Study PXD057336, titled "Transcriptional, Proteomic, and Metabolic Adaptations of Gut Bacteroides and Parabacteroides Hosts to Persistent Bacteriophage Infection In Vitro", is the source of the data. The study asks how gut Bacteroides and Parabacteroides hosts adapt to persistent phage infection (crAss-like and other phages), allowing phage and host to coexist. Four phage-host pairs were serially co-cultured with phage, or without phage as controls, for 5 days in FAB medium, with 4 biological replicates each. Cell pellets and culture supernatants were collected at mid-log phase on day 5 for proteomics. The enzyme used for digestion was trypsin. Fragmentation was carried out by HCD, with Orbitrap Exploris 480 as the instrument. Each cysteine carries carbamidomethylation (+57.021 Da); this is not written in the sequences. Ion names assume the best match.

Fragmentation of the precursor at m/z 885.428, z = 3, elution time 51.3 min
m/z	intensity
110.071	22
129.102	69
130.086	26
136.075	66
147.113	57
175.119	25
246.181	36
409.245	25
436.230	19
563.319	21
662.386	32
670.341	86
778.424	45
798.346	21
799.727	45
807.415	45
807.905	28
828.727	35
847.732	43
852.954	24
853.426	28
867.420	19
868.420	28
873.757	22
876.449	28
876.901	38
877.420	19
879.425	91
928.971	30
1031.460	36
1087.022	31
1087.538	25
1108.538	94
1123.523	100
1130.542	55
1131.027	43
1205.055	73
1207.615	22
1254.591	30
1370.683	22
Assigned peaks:
  147.113 y(1) +K
  246.181 y(2) +V
  409.245 y(3) +Y
  807.415 y(13)^2
  928.971 y(15)^2 +KD
  1087.022 y(18)^2 +NSD
  1130.542 y(19)^2 +S
  828.727 y(21)^3 +SH
  847.732 y(22)^3 +G
  798.346 b(8)
  1031.460 b(18)^2
  1123.523 b(20)^2 +LA
  1205.055 b(21)^2 +Y
  1254.591 b(22)^2 +V
  129.102 y(1)-H2O
  130.086 y(1)-NH3
  879.425 prec-H2O^3
  110.071 imm. H
  136.075 imm. Y
Proposed peptides:
- IGSHSNSDKDTLYRDENELAYVK: 90%
Formula: C113H176N32O42; Monoisotopic mass: 2653.2620 Da; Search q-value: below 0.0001